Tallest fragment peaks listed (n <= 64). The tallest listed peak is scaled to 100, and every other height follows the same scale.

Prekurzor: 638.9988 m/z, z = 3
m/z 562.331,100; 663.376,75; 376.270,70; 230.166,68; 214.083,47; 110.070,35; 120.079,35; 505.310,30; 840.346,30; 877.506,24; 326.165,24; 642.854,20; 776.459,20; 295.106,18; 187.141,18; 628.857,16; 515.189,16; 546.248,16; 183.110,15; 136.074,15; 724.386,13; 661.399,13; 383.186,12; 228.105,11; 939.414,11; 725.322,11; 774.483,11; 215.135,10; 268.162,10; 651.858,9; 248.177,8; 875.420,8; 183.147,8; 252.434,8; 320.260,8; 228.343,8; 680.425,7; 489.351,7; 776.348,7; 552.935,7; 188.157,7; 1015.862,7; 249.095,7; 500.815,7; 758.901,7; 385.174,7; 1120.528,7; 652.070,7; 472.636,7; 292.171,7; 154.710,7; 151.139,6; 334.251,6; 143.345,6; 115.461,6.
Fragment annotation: 120.079 -> imm(F), 136.074 -> imm(Y), 187.141 -> TL-CO internal, 215.135 -> TL internal, 230.166 -> intact tag, 268.162 -> GPL internal, 295.106 -> b2, 326.165 -> PLD internal, 376.270 -> y1, 383.186 -> GPLD internal, 505.310 -> y2, 515.189 -> b4, 562.331 -> y3, 663.376 -> y4, 725.322 -> b6, 776.348 -> b7-CH4SO, 776.459 -> y5, 840.346 -> b7, 875.420 -> b8-CH4SO, 877.506 -> y6, 939.414 -> b8
Peptide call: FM[Oxidation]YGPLDVVTLTGEK[TMT6plex] [near certain]
PTMs: oxidation on M2 and a TMT 6/10/11-plex tag on K15 | Chemical formula: C85[13C]4H140N17[15N]O26S | Calculated monoisotopic mass: 1914.0011 Da | Precursor error: -13.9 ppm | Share of listed intensity explained: 62% | Residues whose order the peaks leave open: F1-M2, Y3-G4, P5-L6

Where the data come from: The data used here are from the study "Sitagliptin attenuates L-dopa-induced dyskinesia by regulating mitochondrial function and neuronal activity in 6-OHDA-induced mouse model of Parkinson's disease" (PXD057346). Sample organism: Mus musculus. Experimental condition: run type: fraction series; material: striatum; mixed conditions: vehicle + L-dopa and sitagliptin + L-dopa; fraction: fraction 01. The protease here was trypsin. Instrument and fragmentation method: Orbitrap Exploris 240, HCD.